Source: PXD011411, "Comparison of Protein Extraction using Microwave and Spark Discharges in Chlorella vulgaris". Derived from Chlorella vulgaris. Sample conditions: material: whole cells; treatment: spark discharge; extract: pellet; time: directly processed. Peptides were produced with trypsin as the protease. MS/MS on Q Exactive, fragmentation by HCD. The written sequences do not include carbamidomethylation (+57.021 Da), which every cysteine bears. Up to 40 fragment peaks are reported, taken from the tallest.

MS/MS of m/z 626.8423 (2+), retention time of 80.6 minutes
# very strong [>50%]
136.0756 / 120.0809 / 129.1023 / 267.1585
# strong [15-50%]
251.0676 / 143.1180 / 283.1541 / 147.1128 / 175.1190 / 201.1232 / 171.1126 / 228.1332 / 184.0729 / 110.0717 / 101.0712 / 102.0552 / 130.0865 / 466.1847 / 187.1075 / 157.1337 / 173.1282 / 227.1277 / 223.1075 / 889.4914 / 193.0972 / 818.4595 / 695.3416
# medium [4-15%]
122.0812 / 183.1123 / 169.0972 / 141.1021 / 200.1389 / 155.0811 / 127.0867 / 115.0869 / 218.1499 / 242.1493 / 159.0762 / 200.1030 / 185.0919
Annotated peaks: y1 +K 147.1128; y2 +A 218.1499; y8 818.4595; y9 +A 889.4914; b2 +IS 201.1232; y1-H2O 129.1023; y1-NH3 130.0865; y2-H2O 200.1389; b2-H2O 183.1123; a2 173.1282; imm(Y) 136.0756
Rank 1: ISYAASLDTLAK
Confidence in the match: 90%
Other candidates: -
Mods: none
Calculated monoisotopic mass: 1251.6711 Da
Mass error: -0.8 ppm
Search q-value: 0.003
Source protein: Aminotransferase class I/classII large domain-containing protein (D9Q98_003362, A0A9D4TSH0)
Measured neutral mass: 1251.670 Da
Order taken from the database: I1-S2, A5-L10